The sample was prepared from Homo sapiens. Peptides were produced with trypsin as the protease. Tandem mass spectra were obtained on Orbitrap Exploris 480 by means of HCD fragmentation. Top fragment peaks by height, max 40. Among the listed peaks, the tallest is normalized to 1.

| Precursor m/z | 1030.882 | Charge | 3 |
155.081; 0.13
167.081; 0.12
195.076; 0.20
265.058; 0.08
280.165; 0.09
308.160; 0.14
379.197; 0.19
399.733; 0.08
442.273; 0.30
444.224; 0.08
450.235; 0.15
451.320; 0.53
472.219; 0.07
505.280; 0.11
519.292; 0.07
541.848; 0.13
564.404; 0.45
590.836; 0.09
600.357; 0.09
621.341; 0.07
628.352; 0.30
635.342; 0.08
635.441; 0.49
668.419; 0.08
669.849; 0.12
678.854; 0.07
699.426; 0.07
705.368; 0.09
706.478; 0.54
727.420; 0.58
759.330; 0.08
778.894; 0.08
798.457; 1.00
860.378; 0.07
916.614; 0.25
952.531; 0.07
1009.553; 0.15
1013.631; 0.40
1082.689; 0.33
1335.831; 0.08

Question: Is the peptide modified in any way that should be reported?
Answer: Yes, the peptide has a TMTpro tag on the N-terminus, phosphorylation on S18 and a TMTpro tag on K24.

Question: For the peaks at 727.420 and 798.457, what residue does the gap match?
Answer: The peaks are 71.037 apart, matching alanine (A) with residue mass 71.037.

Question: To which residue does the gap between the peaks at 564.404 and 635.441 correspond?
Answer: A gap of 71.037 fits alanine (A), residue mass 71.037.

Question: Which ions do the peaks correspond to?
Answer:
y1 +K(tmtpro): 451.320
y2 +L: 564.404
y3 +A: 635.441
y4 +A: 706.478
y6 +PI: 916.614
y8^2 +PS(ph): 590.836
b1 +(tmtpro)-H: 442.273
b2 +W: 628.352
b3 +V: 727.420
b4 +A: 798.457
b4^2: 399.733
b6 +PG: 952.531
b7 +G: 1009.553
b7^2: 505.280
b9^2 +PY: 635.342
b10^2 +S: 678.854
b12^2 +AE: 778.894
y8-H3PO4: 1082.689
y8-H3PO4^2: 541.848
y11-H3PO4: 1335.831
y11-H3PO4^2: 668.419
b10-H2O^2: 669.849
b11-H2O^2: 705.368
a2: 600.357
a3: 699.426
internal PG: 155.081
internal PS(ph): 265.058
internal PGGPY: 472.219

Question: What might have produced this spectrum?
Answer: (tmtpro)-HWVAPGGPYSAETPGVPS(ph)PIAALK(tmtpro) (99%)

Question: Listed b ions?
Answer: b1, b2, b3, b4, b6, b7, b9, b10 and b12.

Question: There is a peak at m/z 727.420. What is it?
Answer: At m/z 727.420: b3, corresponding to the first 3 residues (HWV), charge 1+.

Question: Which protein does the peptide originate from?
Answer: Interferon regulatory factor 2-binding protein 1 (IRF2BP1, Q8IU81), residues 404 to 427.

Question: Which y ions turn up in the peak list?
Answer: y1, y2, y3, y4, y6 and y8.